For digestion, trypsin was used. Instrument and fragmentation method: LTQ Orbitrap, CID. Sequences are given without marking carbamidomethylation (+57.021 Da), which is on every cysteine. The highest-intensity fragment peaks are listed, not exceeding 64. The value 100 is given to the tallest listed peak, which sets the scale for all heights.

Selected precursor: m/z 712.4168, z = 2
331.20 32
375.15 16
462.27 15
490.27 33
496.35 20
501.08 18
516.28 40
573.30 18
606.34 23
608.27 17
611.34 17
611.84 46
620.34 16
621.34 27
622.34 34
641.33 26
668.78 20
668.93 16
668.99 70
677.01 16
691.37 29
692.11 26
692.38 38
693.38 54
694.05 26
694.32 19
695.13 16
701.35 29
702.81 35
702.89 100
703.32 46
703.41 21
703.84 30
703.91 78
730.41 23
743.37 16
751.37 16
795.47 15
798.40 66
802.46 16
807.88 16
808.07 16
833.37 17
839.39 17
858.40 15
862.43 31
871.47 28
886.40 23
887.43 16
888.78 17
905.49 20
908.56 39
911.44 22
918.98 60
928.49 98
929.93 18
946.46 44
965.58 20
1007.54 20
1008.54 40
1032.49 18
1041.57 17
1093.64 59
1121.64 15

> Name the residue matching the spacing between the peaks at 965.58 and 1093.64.
The interval measures 128.06 and matches glutamine (Q), residue mass 128.06.

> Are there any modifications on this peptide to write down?
No, there is none to report.

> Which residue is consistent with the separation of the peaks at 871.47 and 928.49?
Peak-to-peak difference 57.02; matches glycine (G), residue mass 57.02.

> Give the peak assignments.
- 331.20: y3
- 516.28: y5
- 871.47: y9
- 928.49: y10
- 1041.57: y11
- 606.34: y13^2
- 496.35: b5
- 795.47: b9
- 908.56: b10
- 965.58: b11
- 1093.64: b12
- 703.41: p-H2O^2
- 703.91: p-NH3^2

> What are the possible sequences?
IVVALGGNALGQSPK - 99%

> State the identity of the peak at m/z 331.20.
m/z 331.20 = y3; the last 3 residues (SPK), charge 1+.

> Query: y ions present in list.
y3, y5, y9, y10, y11 and y13.